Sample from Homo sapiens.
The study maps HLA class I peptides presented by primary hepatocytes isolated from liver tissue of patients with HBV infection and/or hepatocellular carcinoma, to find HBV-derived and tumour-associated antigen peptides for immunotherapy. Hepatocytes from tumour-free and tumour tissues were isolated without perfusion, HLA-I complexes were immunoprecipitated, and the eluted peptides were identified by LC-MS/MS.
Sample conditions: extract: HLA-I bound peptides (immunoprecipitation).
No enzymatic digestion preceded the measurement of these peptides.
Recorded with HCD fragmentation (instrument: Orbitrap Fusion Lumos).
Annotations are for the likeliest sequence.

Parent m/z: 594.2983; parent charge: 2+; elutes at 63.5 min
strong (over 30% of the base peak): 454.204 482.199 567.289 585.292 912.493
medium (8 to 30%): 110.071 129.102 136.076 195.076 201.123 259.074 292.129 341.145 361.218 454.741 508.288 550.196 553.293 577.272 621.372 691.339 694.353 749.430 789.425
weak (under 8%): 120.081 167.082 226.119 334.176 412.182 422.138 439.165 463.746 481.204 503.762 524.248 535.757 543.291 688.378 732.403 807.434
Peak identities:
361.22: y3 +SRV
508.29: y4 +F
621.37: y5 +L
749.43: y6 +Q
912.49: y7 +Y
439.17: b3 +QM[Oxidation]Y
535.76: b8^2
732.40: y6-NH3
259.07: b2-NH3
422.14: b3-NH3
550.20: b4-NH3
585.29: parent-H2O^2
120.08: imm F
136.08: imm Y
Putative peptide: QM[Oxidation]YQLFSRV
Match probability: 99%
Lower-ranked matches: nothing close
Elemental formula: C53H82N14O15S
Calculated mass: 1186.5805 Da
Precursor error: +1.3 ppm
Intensity explained: 37%
Cleavages seen: 6 of 8
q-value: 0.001
Observed mass: 1186.582 Da
Order not fixed by the main ion series: Q1-M2, S7-R8